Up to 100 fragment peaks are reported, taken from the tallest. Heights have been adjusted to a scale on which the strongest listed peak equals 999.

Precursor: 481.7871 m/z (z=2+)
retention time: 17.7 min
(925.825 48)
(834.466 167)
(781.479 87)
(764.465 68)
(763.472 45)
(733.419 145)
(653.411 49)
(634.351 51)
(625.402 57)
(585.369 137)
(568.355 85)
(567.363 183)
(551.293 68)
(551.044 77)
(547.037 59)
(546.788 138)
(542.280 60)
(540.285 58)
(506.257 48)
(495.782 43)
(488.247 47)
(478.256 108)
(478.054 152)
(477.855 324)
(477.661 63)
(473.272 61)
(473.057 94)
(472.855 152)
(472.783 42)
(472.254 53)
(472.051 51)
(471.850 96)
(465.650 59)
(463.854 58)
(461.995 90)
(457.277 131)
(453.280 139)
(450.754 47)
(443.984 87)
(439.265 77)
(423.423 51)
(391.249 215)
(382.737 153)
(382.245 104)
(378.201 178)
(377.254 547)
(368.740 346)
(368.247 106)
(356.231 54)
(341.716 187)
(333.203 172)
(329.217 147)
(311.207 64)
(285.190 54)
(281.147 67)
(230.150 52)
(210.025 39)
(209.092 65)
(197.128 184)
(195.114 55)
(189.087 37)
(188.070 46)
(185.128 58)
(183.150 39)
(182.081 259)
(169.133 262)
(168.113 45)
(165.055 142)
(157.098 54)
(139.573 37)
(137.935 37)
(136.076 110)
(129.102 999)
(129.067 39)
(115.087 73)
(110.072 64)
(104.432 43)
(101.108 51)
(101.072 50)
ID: KTVKQPVY
Estimated confidence: 0.99
Lower-ranked matches: n/a
Modifications: none | Calculated mass: 961.5597 Da | Explained intensity: 36% | Bonds covered: 7 of 7 | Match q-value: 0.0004 | From protein: NADH dehydrogenase [ubiquinone] 1 alpha subcomplex subunit 9, mitochondrial (NDUFA9, Q16795) | Taxon: Homo sapiens | Measured neutral mass: 961.560 Da | Order not shown by the fragments: none
Fragment ions: 182.081 [y1], 281.147 [y2], 378.201 [y3], 506.257 [y4], 634.351 [y5], 733.419 [y6], 834.466 [y7], 230.150 [b2], 329.217 [b3], 585.369 [b5], 341.716 [b6++], 781.479 [b7], 391.249 [b7++], 488.247 [y4-H2O], 311.207 [b3-H2O], 567.363 [b5-H2O], 333.203 [b6-NH3++], 763.472 [b7-H2O], 764.465 [b7-NH3], 382.245 [b7-H2O++], 382.737 [b7-NH3++], 101.108 [a1], 472.783 [prec-H2O++], 473.272 [prec-NH3++], 453.280 [int VKQP], 457.277 [int TVKQ], 101.072 [Q immonium], 136.076 [Y immonium]

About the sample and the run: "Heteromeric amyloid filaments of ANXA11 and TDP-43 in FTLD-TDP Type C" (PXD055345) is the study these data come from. The sample analysed here came from Homo sapiens. Digested with chymotrypsin. Data were collected with HCD fragmentation on Q Exactive Plus.